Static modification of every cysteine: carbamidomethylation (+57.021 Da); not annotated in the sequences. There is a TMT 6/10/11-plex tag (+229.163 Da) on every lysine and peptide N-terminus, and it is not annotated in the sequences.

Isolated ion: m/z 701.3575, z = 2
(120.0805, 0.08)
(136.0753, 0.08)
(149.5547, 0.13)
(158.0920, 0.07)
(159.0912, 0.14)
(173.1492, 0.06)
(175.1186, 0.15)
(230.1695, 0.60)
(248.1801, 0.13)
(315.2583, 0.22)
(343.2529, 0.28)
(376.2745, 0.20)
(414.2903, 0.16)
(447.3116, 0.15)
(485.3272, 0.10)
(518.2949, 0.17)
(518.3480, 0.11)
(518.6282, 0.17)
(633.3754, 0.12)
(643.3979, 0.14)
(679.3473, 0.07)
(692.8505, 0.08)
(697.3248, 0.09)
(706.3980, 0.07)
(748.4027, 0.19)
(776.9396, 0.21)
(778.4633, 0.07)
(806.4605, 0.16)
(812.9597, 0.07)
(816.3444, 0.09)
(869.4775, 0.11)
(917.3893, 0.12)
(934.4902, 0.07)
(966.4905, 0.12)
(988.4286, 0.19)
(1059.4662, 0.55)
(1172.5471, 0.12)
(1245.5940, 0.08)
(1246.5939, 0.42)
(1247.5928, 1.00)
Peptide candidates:
1. IAATGYCFGGR: secure
PTMs: only the fixed ones
Molecular formula: C59[13C]4H97N16[15N]O17S
Calculated monoisotopic mass: 1400.7074 Da
Error: -4.9 ppm
Matched intensity: 46%
Source protein: Dienelactone hydrolase domain-containing protein (CTHT_0022020, G0S3Z9)
Position in protein: 160-170
Precursor neutral mass: 1400.700 Da
Labelled peaks:
| m/z | ion |
|---|---|
| 120.0805 | Imm-F |
| 136.0753 | Imm-Y |
| 158.0920 | y1-NH3 |
| 175.1186 | y1 |
| 230.1695 | cleaved tag |
| 315.2583 | a1 |
| 343.2529 | b1 |
| 414.2903 | b2 |
| 485.3272 | b3 |
| 643.3979 | b5 |
| 692.8505 | precursor-NH3++ |
| 778.4633 | a6 |
| 806.4605 | b6 |
| 816.3444 | y7 |
| 917.3893 | y8 |
| 966.4905 | b7 |
| 988.4286 | y9 |
| 1059.4662 | y10 |

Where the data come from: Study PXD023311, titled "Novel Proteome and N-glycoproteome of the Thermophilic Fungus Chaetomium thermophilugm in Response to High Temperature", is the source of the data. Biological source: Thermochaetoides thermophila. The sample: strain: CGMCC 3.17990; material: mycelium; medium: CCM medium; time: 3 days growth; temperature: 30, 50 and 55 °C mixed in one TMT set; fraction: 11. The proteins had been digested by trypsin. For these measurements the instrument was Q Exactive Plus and fragmentation was done by HCD.